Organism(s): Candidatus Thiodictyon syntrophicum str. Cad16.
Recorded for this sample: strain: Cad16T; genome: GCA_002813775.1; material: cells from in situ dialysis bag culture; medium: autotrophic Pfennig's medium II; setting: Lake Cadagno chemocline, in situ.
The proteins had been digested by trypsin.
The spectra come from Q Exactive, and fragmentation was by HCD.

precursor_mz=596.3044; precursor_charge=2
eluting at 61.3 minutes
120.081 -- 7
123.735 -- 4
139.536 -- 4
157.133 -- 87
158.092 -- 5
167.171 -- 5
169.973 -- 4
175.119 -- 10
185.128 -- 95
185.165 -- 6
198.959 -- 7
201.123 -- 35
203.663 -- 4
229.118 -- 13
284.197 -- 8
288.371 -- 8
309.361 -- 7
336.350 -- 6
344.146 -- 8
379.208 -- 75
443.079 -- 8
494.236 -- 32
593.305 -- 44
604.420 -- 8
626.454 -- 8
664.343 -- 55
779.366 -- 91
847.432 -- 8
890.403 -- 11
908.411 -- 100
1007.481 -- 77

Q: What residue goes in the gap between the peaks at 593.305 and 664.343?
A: The interval measures 71.038 and matches alanine (A), residue mass 71.037.

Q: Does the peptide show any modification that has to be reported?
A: No reportable modification.

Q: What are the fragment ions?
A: {"175.119": "y1 +R", "379.208": "y3 +FG", "494.236": "y4 +D", "593.305": "y5 +V", "664.343": "y6 +A", "779.366": "y7 +D", "908.411": "y8 +E", "1007.481": "y9 +V", "185.128": "b2 +AL", "284.197": "b3 +V", "158.092": "y1-NH3", "890.403": "y8-H2O", "157.133": "a2", "201.123": "internal VE-CO", "229.118": "internal VE", "344.146": "internal VED", "120.081": "Imm-F"}

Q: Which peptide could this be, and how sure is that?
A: ALVEDAVDFGR (firm, 99%)

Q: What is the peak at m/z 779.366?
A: For m/z 779.366, the assignment is y7: the last 7 residues (DAVDFGR), charge 1+.

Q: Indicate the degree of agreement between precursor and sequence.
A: The calculated m/z equals 596.3039; accordingly, the error equals +0.9 ppm.

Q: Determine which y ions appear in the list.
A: y1, y3, y4, y5, y6, y7, y8 and y9.

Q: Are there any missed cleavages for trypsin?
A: None were missed.